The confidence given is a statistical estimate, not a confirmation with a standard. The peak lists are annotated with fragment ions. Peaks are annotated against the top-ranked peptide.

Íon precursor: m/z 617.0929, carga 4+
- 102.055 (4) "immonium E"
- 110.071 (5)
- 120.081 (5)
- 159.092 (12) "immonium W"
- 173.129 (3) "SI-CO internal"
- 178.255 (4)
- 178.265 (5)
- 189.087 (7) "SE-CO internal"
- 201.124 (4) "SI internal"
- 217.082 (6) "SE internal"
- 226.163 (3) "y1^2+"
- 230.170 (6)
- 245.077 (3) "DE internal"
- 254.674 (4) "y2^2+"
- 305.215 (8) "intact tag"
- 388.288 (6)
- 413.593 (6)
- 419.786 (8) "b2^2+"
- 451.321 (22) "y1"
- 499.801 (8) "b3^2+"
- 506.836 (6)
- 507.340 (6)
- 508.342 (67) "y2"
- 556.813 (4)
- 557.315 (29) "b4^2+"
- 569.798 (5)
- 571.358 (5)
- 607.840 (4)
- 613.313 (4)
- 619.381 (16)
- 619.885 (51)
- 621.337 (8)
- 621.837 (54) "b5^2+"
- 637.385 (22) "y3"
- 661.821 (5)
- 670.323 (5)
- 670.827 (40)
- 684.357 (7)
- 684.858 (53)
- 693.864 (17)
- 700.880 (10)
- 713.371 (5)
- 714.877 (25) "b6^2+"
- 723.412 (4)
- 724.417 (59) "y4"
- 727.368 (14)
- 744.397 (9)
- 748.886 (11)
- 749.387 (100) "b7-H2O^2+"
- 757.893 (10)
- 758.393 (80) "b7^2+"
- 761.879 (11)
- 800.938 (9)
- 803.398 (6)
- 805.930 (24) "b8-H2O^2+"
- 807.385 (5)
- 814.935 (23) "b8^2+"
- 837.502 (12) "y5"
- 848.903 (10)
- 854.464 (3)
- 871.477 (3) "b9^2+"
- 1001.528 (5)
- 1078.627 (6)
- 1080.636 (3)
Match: [TMTpro]-TK[TMTpro]C[Carbamidomethyl]DEWSIISEGK[TMTpro]
Certainty: 0.99
Competing matches: none in contention
Chemical formula: C90[13C]21H180N20[15N]6O33S | Explained intensity: 60% | Bond coverage: 11 of 12 | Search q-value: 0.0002 | Observed mass: 2464.342 Da | Order not shown by the fragments: T1-K2

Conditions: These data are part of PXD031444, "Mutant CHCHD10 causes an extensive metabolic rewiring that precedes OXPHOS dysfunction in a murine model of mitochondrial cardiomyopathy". The material is from Mus musculus. Sample conditions: material: heart. The protease here was trypsin. MS/MS on Orbitrap Fusion Lumos, fragmentation by HCD.